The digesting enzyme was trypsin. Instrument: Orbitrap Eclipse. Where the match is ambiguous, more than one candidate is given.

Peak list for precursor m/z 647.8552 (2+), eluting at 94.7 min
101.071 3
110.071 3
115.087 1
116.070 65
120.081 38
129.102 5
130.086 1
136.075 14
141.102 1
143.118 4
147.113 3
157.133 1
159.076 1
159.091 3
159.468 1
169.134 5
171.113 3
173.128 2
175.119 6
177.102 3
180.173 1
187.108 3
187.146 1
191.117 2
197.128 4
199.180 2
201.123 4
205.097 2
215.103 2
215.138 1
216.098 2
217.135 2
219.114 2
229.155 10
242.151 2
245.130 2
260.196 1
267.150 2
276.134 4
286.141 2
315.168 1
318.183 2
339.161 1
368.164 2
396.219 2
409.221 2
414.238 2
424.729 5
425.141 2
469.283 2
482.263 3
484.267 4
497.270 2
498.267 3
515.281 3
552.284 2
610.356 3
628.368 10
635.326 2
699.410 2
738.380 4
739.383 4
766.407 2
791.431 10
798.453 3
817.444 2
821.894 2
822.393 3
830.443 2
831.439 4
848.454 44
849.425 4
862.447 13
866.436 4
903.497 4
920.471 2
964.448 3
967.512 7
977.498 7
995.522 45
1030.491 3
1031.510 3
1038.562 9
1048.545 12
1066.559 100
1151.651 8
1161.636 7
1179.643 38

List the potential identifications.
KGEVTLYGFALP (high, 99%)

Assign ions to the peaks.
[(116.070, "y(1)"), (229.155, "y(2)"), (315.168, "b(3)"), (414.238, "b(4)"), (515.281, "b(5)"), (628.368, "b(6)"), (791.431, "b(7)"), (396.219, "b(7) 2+"), (848.454, "b(8)"), (424.729, "b(8) 2+"), (995.522, "b(9)"), (498.267, "b(9) 2+"), (1066.559, "b(10)"), (1179.643, "b(11)"), (497.270, "b(5)-H2O"), (610.356, "b(6)-H2O"), (830.443, "b(8)-H2O"), (1048.545, "b(10)-H2O"), (1161.636, "b(11)-H2O"), (1038.562, "a(10)"), (1151.651, "a(11)"), (173.128, "VT-CO internal"), (177.102, "GF-CO internal"), (187.146, "TL-CO internal"), (191.117, "FA-CO internal"), (197.128, "TL-H2O internal"), (201.123, "VT internal"), (205.097, "GF internal"), (215.138, "TL internal"), (219.114, "FA internal"), (276.134, "GFA internal"), (286.141, "GEV internal"), (368.164, "YGF internal"), (120.081, "imm F"), (136.075, "imm Y")]

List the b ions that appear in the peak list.
b3, b4, b5, b6, b7, b8, b9, b10 and b11.

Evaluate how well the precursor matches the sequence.
Error -0.8 ppm vs. calculated m/z 647.8557.

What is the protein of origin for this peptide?
Uncharacterized protein (TGME49_202760, S8F641), residues 353 to 364.

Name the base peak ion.
For m/z 1066.559, the assignment is b(10): the first 10 residues (KGEVTLYGFA), charge 1+.